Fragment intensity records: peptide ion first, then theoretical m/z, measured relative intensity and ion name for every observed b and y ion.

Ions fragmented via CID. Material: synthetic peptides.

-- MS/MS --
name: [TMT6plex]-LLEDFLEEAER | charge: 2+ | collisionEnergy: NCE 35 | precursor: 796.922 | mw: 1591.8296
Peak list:
peak_mz = 304.162, intensity = 20, label = y2
peak_mz = 343.254, intensity = 270, label = b1
peak_mz = 373.688, intensity = 10, label = y6(2+)
peak_mz = 375.199, intensity = 170, label = y3
peak_mz = 447.222, intensity = 20, label = y7(2+)
peak_mz = 456.338, intensity = 140, label = b2
peak_mz = 504.241, intensity = 210, label = y4
peak_mz = 569.257, intensity = 20, label = y9(2+)
peak_mz = 585.381, intensity = 220, label = b3
peak_mz = 625.799, intensity = 20, label = y10(2+)
peak_mz = 633.284, intensity = 80, label = y5
peak_mz = 700.408, intensity = 999, label = b4
peak_mz = 746.368, intensity = 220, label = y6
peak_mz = 847.476, intensity = 220, label = b5
peak_mz = 893.436, intensity = 799, label = y7
peak_mz = 960.560, intensity = 190, label = b6
peak_mz = 1008.463, intensity = 190, label = y8
peak_mz = 1089.603, intensity = 290, label = b7
peak_mz = 1137.506, intensity = 150, label = y9
peak_mz = 1218.646, intensity = 300, label = b8
peak_mz = 1250.590, intensity = 330, label = y10
peak_mz = 1289.683, intensity = 90, label = b9
peak_mz = 1418.725, intensity = 220, label = b10

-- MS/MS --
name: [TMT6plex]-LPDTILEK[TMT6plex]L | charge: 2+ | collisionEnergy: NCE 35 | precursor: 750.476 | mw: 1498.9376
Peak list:
peak_mz = 343.254, intensity = 320, label = b1
peak_mz = 489.360, intensity = 140, label = y2
peak_mz = 555.334, intensity = 380, label = b3
peak_mz = 579.353, intensity = 10, label = y8(2+)
peak_mz = 618.402, intensity = 90, label = y3
peak_mz = 656.382, intensity = 50, label = b4
peak_mz = 684.929, intensity = 180, label = b8(2+)
peak_mz = 731.486, intensity = 130, label = y4
peak_mz = 769.466, intensity = 50, label = b5
peak_mz = 844.570, intensity = 50, label = y5
peak_mz = 882.550, intensity = 50, label = b6
peak_mz = 945.618, intensity = 490, label = y6
peak_mz = 1011.592, intensity = 110, label = b7
peak_mz = 1060.645, intensity = 20, label = y7
peak_mz = 1157.698, intensity = 999, label = y8

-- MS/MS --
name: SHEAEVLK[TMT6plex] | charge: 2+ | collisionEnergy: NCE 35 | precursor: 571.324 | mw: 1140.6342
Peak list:
peak_mz = 225.098, intensity = 270, label = b2
peak_mz = 354.141, intensity = 310, label = b3
peak_mz = 359.239, intensity = 100, label = y4(2+)
peak_mz = 376.276, intensity = 769, label = y1
peak_mz = 383.690, intensity = 120, label = b7(2+)
peak_mz = 425.178, intensity = 170, label = b4
peak_mz = 459.279, intensity = 60, label = y6(2+)
peak_mz = 489.360, intensity = 859, label = y2
peak_mz = 554.221, intensity = 999, label = b5
peak_mz = 588.428, intensity = 440, label = y3
peak_mz = 653.289, intensity = 539, label = b6
peak_mz = 717.471, intensity = 330, label = y4
peak_mz = 766.373, intensity = 400, label = b7
peak_mz = 788.508, intensity = 420, label = y5
peak_mz = 917.551, intensity = 490, label = y6

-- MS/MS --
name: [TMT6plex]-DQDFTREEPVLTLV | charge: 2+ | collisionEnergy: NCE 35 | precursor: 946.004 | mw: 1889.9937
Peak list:
peak_mz = 345.197, intensity = 72, label = b1
peak_mz = 445.302, intensity = 29, label = y4
peak_mz = 473.256, intensity = 58, label = b2
peak_mz = 561.275, intensity = 43, label = b7(2+)
peak_mz = 588.283, intensity = 753, label = b3
peak_mz = 625.796, intensity = 376, label = b8(2+)
peak_mz = 641.423, intensity = 43, label = y6
peak_mz = 674.323, intensity = 217, label = b9(2+)
peak_mz = 709.880, intensity = 203, label = y12(2+)
peak_mz = 723.857, intensity = 637, label = b10(2+)
peak_mz = 735.351, intensity = 72, label = b4
peak_mz = 780.399, intensity = 999, label = b11(2+)
peak_mz = 830.923, intensity = 825, label = b12(2+)
peak_mz = 836.399, intensity = 58, label = b5
peak_mz = 887.465, intensity = 434, label = b13(2+)
peak_mz = 992.500, intensity = 43, label = b6
peak_mz = 1055.609, intensity = 72, label = y9
peak_mz = 1121.542, intensity = 87, label = b7
peak_mz = 1156.657, intensity = 58, label = y10
peak_mz = 1250.585, intensity = 304, label = b8
peak_mz = 1303.726, intensity = 536, label = y11
peak_mz = 1418.753, intensity = 87, label = y12
peak_mz = 1446.706, intensity = 116, label = b10
peak_mz = 1546.811, intensity = 116, label = y13
peak_mz = 1559.790, intensity = 116, label = b11
peak_mz = 1660.838, intensity = 29, label = b12

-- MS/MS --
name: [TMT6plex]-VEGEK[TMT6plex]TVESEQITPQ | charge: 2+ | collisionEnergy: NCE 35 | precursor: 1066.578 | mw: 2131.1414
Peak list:
peak_mz = 345.177, intensity = 10, label = y3
peak_mz = 458.261, intensity = 20, label = y4
peak_mz = 601.363, intensity = 10, label = b7(2+)
peak_mz = 644.345, intensity = 20, label = b4
peak_mz = 665.885, intensity = 40, label = b8(2+)
peak_mz = 709.401, intensity = 20, label = b9(2+)
peak_mz = 773.922, intensity = 80, label = b10(2+)
peak_mz = 837.941, intensity = 400, label = y13(2+)
peak_mz = 894.493, intensity = 529, label = b12(2+)
peak_mz = 931.437, intensity = 50, label = y8
peak_mz = 945.017, intensity = 999, label = b13(2+)
peak_mz = 993.543, intensity = 20, label = b14(2+)
peak_mz = 1001.603, intensity = 10, label = b5
peak_mz = 1201.719, intensity = 30, label = b7
peak_mz = 1330.762, intensity = 40, label = b8
peak_mz = 1417.794, intensity = 10, label = b9
peak_mz = 1546.836, intensity = 30, label = b10
peak_mz = 1674.875, intensity = 30, label = y13
peak_mz = 1787.979, intensity = 40, label = b12
peak_mz = 1889.027, intensity = 70, label = b13

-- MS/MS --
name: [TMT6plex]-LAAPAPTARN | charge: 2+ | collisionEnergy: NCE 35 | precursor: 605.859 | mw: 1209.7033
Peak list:
peak_mz = 315.172, intensity = 180, label = y6(2+)
peak_mz = 343.254, intensity = 470, label = b1
peak_mz = 360.199, intensity = 20, label = y3
peak_mz = 414.291, intensity = 579, label = b2
peak_mz = 485.328, intensity = 969, label = b3
peak_mz = 539.832, intensity = 809, label = b9(2+)
peak_mz = 558.299, intensity = 100, label = y5
peak_mz = 582.381, intensity = 40, label = b4
peak_mz = 629.337, intensity = 30, label = y6
peak_mz = 653.418, intensity = 579, label = b5
peak_mz = 726.389, intensity = 999, label = y7
peak_mz = 797.426, intensity = 420, label = y8
peak_mz = 851.519, intensity = 220, label = b7
peak_mz = 868.464, intensity = 689, label = y9
peak_mz = 922.556, intensity = 110, label = b8

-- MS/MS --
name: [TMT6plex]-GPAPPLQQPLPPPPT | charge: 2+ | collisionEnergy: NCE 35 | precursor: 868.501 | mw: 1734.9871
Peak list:
peak_mz = 314.171, intensity = 90, label = y3
peak_mz = 411.224, intensity = 80, label = y4
peak_mz = 455.282, intensity = 30, label = b3
peak_mz = 508.277, intensity = 729, label = y5
peak_mz = 718.413, intensity = 70, label = y7
peak_mz = 762.471, intensity = 20, label = b6
peak_mz = 846.472, intensity = 80, label = y8
peak_mz = 890.530, intensity = 40, label = b7
peak_mz = 1018.588, intensity = 100, label = b8
peak_mz = 1228.725, intensity = 999, label = b10
peak_mz = 1281.720, intensity = 30, label = y12
peak_mz = 1325.778, intensity = 50, label = b11

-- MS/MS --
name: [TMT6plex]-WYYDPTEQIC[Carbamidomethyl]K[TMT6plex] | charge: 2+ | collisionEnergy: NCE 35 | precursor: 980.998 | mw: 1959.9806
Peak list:
peak_mz = 376.276, intensity = 30, label = y1
peak_mz = 416.250, intensity = 80, label = b1
peak_mz = 536.306, intensity = 90, label = y2
peak_mz = 579.313, intensity = 90, label = b2
peak_mz = 649.390, intensity = 50, label = y3
peak_mz = 742.376, intensity = 80, label = b3
peak_mz = 777.449, intensity = 80, label = y4
peak_mz = 857.403, intensity = 999, label = b4
peak_mz = 906.492, intensity = 30, label = y5
peak_mz = 1007.539, intensity = 10, label = y6
peak_mz = 1055.504, intensity = 20, label = b6
peak_mz = 1104.592, intensity = 909, label = y7
peak_mz = 1184.546, intensity = 50, label = b7
peak_mz = 1219.619, intensity = 110, label = y8
peak_mz = 1312.605, intensity = 40, label = b8
peak_mz = 1382.682, intensity = 100, label = y9
peak_mz = 1425.689, intensity = 40, label = b9
peak_mz = 1545.746, intensity = 110, label = y10
peak_mz = 1585.719, intensity = 20, label = b10

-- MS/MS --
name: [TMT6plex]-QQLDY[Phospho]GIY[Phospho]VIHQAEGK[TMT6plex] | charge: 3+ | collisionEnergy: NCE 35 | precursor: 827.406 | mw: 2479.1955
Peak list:
peak_mz = 358.229, intensity = 130, label = b1
peak_mz = 376.276, intensity = 270, label = y1
peak_mz = 433.297, intensity = 509, label = y2
peak_mz = 449.751, intensity = 460, label = y6(2+)
peak_mz = 486.287, intensity = 180, label = b2
peak_mz = 506.293, intensity = 130, label = y7(2+)
peak_mz = 555.827, intensity = 220, label = y8(2+)
peak_mz = 562.340, intensity = 509, label = y3
peak_mz = 599.371, intensity = 220, label = b3
peak_mz = 633.377, intensity = 999, label = y4
peak_mz = 677.342, intensity = 250, label = y9(2+)
peak_mz = 714.398, intensity = 649, label = b4
peak_mz = 733.884, intensity = 90, label = y10(2+)
peak_mz = 761.435, intensity = 769, label = y5
peak_mz = 762.395, intensity = 470, label = y11(2+)
peak_mz = 860.391, intensity = 250, label = b11(2+)
peak_mz = 883.909, intensity = 569, label = y12(2+)
peak_mz = 898.494, intensity = 549, label = y6
peak_mz = 924.420, intensity = 919, label = b12(2+)
peak_mz = 941.423, intensity = 190, label = y13(2+)
peak_mz = 957.428, intensity = 180, label = b5
peak_mz = 959.939, intensity = 649, label = b13(2+)
peak_mz = 997.965, intensity = 160, label = y14(2+)
peak_mz = 1011.578, intensity = 170, label = y7
peak_mz = 1014.450, intensity = 230, label = b6
peak_mz = 1024.460, intensity = 470, label = b14(2+)
peak_mz = 1052.971, intensity = 190, label = b15(2+)
peak_mz = 1061.994, intensity = 60, label = y15(2+)
peak_mz = 1110.647, intensity = 100, label = y8
peak_mz = 1127.534, intensity = 290, label = b7
peak_mz = 1353.677, intensity = 40, label = y9
peak_mz = 1370.563, intensity = 200, label = b8
peak_mz = 1469.632, intensity = 160, label = b9
peak_mz = 1582.716, intensity = 250, label = b10
peak_mz = 1719.775, intensity = 10, label = b11

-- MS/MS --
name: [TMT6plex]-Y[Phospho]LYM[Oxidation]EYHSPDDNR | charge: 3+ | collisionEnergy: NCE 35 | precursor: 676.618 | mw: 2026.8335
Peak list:
peak_mz = 289.162, intensity = 490, label = y2
peak_mz = 404.189, intensity = 90, label = y3
peak_mz = 420.683, intensity = 100, label = y7(2+)
peak_mz = 473.200, intensity = 60, label = b1
peak_mz = 502.215, intensity = 90, label = y8(2+)
peak_mz = 519.216, intensity = 80, label = y4
peak_mz = 566.736, intensity = 50, label = y9(2+)
peak_mz = 586.284, intensity = 40, label = b2
peak_mz = 616.269, intensity = 350, label = y5
peak_mz = 640.254, intensity = 110, label = y10(2+)
peak_mz = 663.277, intensity = 240, label = b7(2+)
peak_mz = 703.301, intensity = 300, label = y6
peak_mz = 706.793, intensity = 190, label = b8(2+)
peak_mz = 721.786, intensity = 40, label = y11(2+)
peak_mz = 749.347, intensity = 140, label = b3
peak_mz = 755.320, intensity = 30, label = b9(2+)
peak_mz = 778.328, intensity = 30, label = y12(2+)
peak_mz = 812.833, intensity = 170, label = b10(2+)
peak_mz = 840.359, intensity = 150, label = y7
peak_mz = 870.347, intensity = 999, label = b11(2+)
peak_mz = 896.383, intensity = 100, label = b4
peak_mz = 927.368, intensity = 140, label = b12(2+)
peak_mz = 1003.423, intensity = 20, label = y8
peak_mz = 1025.425, intensity = 130, label = b5
peak_mz = 1132.465, intensity = 10, label = y9
peak_mz = 1188.489, intensity = 130, label = b6